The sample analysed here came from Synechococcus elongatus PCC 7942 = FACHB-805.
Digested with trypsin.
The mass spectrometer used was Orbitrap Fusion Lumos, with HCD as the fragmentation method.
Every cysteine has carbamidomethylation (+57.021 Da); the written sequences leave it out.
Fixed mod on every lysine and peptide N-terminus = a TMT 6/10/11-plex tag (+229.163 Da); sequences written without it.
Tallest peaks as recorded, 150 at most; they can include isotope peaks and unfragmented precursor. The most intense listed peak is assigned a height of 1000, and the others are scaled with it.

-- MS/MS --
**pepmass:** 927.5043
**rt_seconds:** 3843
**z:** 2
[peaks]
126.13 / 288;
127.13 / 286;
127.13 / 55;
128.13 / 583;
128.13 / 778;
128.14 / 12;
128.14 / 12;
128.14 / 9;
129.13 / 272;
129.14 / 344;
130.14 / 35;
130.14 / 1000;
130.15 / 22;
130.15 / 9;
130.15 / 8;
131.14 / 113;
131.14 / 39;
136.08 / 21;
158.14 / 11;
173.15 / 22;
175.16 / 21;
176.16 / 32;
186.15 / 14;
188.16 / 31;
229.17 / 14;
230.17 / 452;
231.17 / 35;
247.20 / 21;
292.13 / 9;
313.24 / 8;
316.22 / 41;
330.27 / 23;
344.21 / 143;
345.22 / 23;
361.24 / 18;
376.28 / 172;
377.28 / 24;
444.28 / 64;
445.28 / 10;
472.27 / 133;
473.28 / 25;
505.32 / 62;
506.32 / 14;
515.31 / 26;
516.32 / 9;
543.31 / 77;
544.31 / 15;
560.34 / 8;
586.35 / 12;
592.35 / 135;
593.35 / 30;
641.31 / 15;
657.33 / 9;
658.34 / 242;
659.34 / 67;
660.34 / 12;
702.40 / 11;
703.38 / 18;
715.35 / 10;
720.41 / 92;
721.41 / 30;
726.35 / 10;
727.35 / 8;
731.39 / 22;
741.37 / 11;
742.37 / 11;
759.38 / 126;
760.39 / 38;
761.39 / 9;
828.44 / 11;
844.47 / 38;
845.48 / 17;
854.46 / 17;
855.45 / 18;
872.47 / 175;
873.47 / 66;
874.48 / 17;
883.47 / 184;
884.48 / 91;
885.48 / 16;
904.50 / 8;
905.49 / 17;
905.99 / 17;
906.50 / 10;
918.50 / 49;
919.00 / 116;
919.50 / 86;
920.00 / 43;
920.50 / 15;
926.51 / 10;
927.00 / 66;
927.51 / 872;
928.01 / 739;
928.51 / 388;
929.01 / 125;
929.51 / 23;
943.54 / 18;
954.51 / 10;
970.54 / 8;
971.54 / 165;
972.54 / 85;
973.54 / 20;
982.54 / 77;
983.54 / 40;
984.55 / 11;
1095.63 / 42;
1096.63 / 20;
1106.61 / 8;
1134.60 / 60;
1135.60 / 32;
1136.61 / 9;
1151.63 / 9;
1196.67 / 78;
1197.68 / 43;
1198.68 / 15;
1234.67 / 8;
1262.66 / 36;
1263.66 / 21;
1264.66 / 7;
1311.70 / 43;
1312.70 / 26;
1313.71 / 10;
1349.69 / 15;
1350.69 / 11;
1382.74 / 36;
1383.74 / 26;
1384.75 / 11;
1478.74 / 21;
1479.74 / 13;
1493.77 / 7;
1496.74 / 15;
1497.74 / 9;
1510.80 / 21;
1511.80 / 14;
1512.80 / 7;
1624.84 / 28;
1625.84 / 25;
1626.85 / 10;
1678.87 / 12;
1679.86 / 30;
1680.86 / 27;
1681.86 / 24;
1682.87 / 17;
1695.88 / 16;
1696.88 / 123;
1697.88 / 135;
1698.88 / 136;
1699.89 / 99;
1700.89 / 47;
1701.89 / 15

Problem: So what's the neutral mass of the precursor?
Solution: From (m/z − 1.00728) × 2 we get 1852.994 Da.

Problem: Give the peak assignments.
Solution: [(376.28, "y1"), (505.32, "y2"), (592.35, "y3"), (720.41, "y4"), (883.47, "y5"), (982.54, "y6"), (1095.63, "y7"), (1196.67, "y8"), (1311.70, "y9"), (1382.74, "y10"), (1510.80, "y11"), (344.21, "b1"), (472.27, "b2"), (543.31, "b3"), (658.34, "b4"), (759.38, "b5"), (872.47, "b6"), (971.54, "b7"), (1134.60, "b8"), (1262.66, "b9"), (1349.69, "b10"), (1478.74, "b11"), (702.40, "y4-H2O"), (703.38, "y4-NH3"), (1493.77, "y11-NH3"), (641.31, "b4-NH3"), (741.37, "b5-H2O"), (854.46, "b6-H2O"), (855.45, "b6-NH3"), (954.51, "b7-NH3"), (316.22, "a1"), (444.28, "a2"), (515.31, "a3"), (731.39, "a5"), (844.47, "a6"), (943.54, "a7"), (1106.61, "a8"), (1234.67, "a9"), (918.50, "parent-H2O^2+"), (919.00, "parent-NH3^2+"), (927.51, "parent^2+"), (292.13, "internal YQ"), (136.08, "Imm-Y"), (230.17, "intact tag"), (126.13, "reporter ion"), (127.13, "reporter ion"), (127.13, "reporter ion"), (128.13, "reporter ion"), (128.13, "reporter ion"), (128.14, "reporter ion"), (128.14, "reporter ion"), (128.14, "reporter ion"), (129.13, "reporter ion"), (129.14, "reporter ion"), (130.14, "reporter ion"), (130.14, "reporter ion"), (130.15, "reporter ion"), (130.15, "reporter ion"), (131.14, "reporter ion"), (131.14, "reporter ion"), (231.17, "intact tag M+1"), (345.22, "b1 M+1"), (377.28, "y1 M+1"), (445.28, "a2 M+1"), (473.28, "b2 M+1"), (506.32, "y2 M+1"), (516.32, "a3 M+1"), (544.31, "b3 M+1"), (593.35, "y3 M+1"), (659.34, "b4 M+1"), (660.34, "b4 M+2"), (721.41, "y4 M+1"), (742.37, "b5-H2O M+1"), (760.39, "b5 M+1"), (761.39, "b5 M+2"), (845.48, "a6 M+1"), (873.47, "b6 M+1"), (874.48, "b6 M+2"), (884.48, "y5 M+1"), (885.48, "y5 M+2"), (919.50, "parent-NH3^2+ M+1"), (920.00, "parent-NH3^2+ M+2"), (920.50, "parent-NH3^2+ M+3"), (928.01, "parent^2+ M+1"), (928.51, "parent^2+ M+2"), (929.01, "parent^2+ M+3"), (972.54, "b7 M+1"), (973.54, "b7 M+2"), (983.54, "y6 M+1"), (984.55, "y6 M+2"), (1096.63, "y7 M+1"), (1135.60, "b8 M+1"), (1136.61, "b8 M+2"), (1197.68, "y8 M+1"), (1198.68, "y8 M+2"), (1263.66, "b9 M+1"), (1264.66, "b9 M+2"), (1312.70, "y9 M+1"), (1313.71, "y9 M+2"), (1350.69, "b10 M+1"), (1383.74, "y10 M+1"), (1384.75, "y10 M+2"), (1479.74, "b11 M+1"), (1511.80, "y11 M+1"), (1512.80, "y11 M+2")]

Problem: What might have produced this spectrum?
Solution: NQADTLVYQSEK (99%)

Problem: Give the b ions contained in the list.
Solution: b1, b2, b3, b4, b5, b6, b7, b8, b9, b10 and b11.

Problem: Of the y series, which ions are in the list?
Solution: y1, y2, y3, y4, y5, y6, y7, y8, y9, y10 and y11.

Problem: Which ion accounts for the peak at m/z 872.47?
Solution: That peak, m/z 872.47, is b6: the first 6 residues (NQADTL), charge 1+.